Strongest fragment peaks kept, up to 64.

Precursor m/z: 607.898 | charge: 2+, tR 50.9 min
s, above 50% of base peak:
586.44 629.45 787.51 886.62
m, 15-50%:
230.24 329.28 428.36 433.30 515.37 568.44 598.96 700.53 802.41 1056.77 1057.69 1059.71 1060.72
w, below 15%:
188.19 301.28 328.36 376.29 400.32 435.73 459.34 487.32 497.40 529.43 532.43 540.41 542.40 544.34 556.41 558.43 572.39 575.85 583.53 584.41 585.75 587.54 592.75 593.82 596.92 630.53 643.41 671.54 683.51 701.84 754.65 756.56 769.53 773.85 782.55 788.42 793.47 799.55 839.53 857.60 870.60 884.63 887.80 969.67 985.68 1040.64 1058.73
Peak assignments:
376.29: y1 +K[TMT6plex]
433.30: y2 +G
532.43: y3 +V
629.45: y4 +P
700.53: y5 +A
787.51: y6 +S
886.62: y7 +V
329.28: b1 +[TMT6plex]-V
428.36: b2 +V
515.37: b3 +S
586.44: b4 +A
782.55: b6 +PV
839.53: b7 +G
769.53: y6-H2O
497.40: b3-H2O
568.44: b4-H2O
301.28: a1
400.32: a2
558.43: a4
598.96: p-H2O²⁺
587.54: b4 iso1
630.53: y4 iso1
788.42: y6 iso1
887.80: y7 iso1
ID: [TMT6plex]-VVSAPVGK[TMT6plex]
Posterior probability: 0.99
PTMs: a TMT 6/10/11-plex tag on the N-terminus and a TMT 6/10/11-plex tag on K8
Elemental formula: C50[13C]8H101N11[15N]2O14
Theoretical neutral mass: 1213.7800 Da
Intensity explained: 71%
Backbone bonds with an ion: 7 of 7
Source protein: Origin recognition complex subunit 2 (ORC2, Q13416)
Position in protein: 217-224

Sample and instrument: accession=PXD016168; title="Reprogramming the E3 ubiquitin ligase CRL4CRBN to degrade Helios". Derived from Homo sapiens. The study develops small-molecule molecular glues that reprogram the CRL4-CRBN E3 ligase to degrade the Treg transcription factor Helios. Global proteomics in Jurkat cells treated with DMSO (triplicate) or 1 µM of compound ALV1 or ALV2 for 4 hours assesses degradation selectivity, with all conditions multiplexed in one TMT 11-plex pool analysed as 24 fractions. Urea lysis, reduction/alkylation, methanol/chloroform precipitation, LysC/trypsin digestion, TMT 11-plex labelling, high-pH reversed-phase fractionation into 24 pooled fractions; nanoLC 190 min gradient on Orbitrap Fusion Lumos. Sample details: run type: fraction series; strain: Jurkat; material: cells; health: T-cell acute lymphoblastic leukemia cell line; time: 4 hours; tmt channels: vehicle (DMSO) x3, ALV1 1 µM, ALV2 1 µM; fraction: 10. The digesting enzyme was trypsin. Fragmentation was carried out by CID, with Orbitrap Fusion Lumos as the instrument. Fragment m/z values are accurate only to about 0.5.